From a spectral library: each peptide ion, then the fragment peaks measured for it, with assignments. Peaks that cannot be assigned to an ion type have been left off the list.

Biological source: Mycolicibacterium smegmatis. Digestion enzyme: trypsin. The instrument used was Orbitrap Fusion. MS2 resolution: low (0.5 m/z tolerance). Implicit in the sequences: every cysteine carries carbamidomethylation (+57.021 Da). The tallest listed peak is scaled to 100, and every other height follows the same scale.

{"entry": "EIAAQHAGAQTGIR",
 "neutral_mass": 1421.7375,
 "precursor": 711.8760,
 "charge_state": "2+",
 "ions": [[175.19, 20.8, "y1"], [215.20, 52.0, "a2"], [243.18, 22.5, "b2"], [271.15, 9.9, "y2-NH3"], [296.20, 30.2, "b3-H2O"], [314.18, 24.0, "b3"], [345.27, 8.9, "y3"], [367.19, 10.3, "b4-H2O"], [385.28, 12.8, "b4"], [446.34, 12.0, "y4"], [455.86, 52.0, "y9++"], [511.03, 37.1, "y10-H2O++"], [555.37, 17.0, "y11++"], [574.31, 12.5, "y5"], [591.00, 37.7, "y12++"], [622.43, 10.9, "a6"], [632.39, 8.3, "b6-H2O"], [645.44, 12.8, "y6"], [647.49, 6.8, "y13++"], [650.35, 12.8, "b6"], [702.56, 100.0, "y7"], [773.49, 94.8, "y8"], [774.50, 21.7, "y8 isotope"], [910.55, 92.9, "y9"], [911.54, 18.5, "y9 isotope"], [1021.57, 7.3, "y10-NH3"], [1038.61, 31.5, "y10"], [1039.68, 7.3, "y10 isotope"], [1109.67, 15.1, "y11"], [1180.73, 21.3, "y12"], [1181.65, 7.4, "y12 isotope"]]}
How sure: 99%

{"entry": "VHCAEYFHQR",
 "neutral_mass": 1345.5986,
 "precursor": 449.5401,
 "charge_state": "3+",
 "ions": [[120.23, 20.3, "Imm-F"], [136.12, 56.0, "Imm-Y"], [175.17, 57.8, "y1"], [199.19, 62.6, "b3++"], [209.17, 43.0, "a2"], [237.18, 47.6, "b2"], [303.18, 45.9, "y2"], [416.69, 28.2, "y9+++"], [423.32, 22.2, "y3-NH3"], [440.31, 81.2, "y3"], [569.32, 100.0, "y4-H2O"], [570.34, 32.4, "y4-H2O isotope"], [587.34, 40.6, "y4"], [750.42, 24.6, "y5"], [879.42, 22.2, "y6"]]}
How sure: 99%

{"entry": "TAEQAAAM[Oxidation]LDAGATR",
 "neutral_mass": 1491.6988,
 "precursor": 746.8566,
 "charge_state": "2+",
 "ions": [[145.10, 80.7, "a2"], [173.12, 79.3, "b2"], [175.18, 40.3, "y1"], [276.17, 28.7, "y2"], [404.29, 33.9, "y4"], [475.33, 49.5, "y5"], [590.24, 53.4, "y6"], [703.50, 83.4, "y7"], [850.49, 32.5, "y8"], [921.42, 42.5, "y9"], [992.54, 83.8, "y10"], [1063.55, 100.0, "y11"], [1064.54, 34.9, "y11 isotope"], [1191.72, 33.2, "y12"]]}
How sure: 99%